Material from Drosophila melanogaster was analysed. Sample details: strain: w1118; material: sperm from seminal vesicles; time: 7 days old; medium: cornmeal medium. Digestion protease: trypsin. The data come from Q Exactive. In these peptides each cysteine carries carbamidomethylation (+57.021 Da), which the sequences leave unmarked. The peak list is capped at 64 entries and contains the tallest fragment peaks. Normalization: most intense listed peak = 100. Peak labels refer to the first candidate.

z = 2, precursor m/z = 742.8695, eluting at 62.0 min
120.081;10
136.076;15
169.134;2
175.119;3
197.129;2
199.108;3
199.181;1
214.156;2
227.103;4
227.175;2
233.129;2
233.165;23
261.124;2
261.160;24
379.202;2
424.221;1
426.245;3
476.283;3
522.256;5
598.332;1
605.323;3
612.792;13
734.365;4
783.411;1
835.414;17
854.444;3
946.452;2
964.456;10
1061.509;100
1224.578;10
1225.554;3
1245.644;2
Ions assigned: [(1061.509, "y9"), (261.160, "b2"), (233.165, "a2"), (835.414, "y7"), (136.076, "Y immonium"), (612.792, "y10^2"), (964.456, "y8"), (1224.578, "y10"), (120.081, "F immonium"), (522.256, "y9-H2O^2"), (227.103, "internal PE"), (734.365, "y6"), (605.323, "y5"), (199.108, "internal PE-CO"), (476.283, "y4"), (175.119, "y1"), (261.124, "internal YP"), (946.452, "y8-H2O"), (233.129, "internal YP-CO"), (424.221, "b3")]
Putative peptide: LFYPETEESLTR [very strong]
Formula: C67H101N15O23; Monoisotopic mass: 1483.7195 Da; Mass error: +3.3 ppm; Explained intensity: 91%; Bond coverage: 8 of 11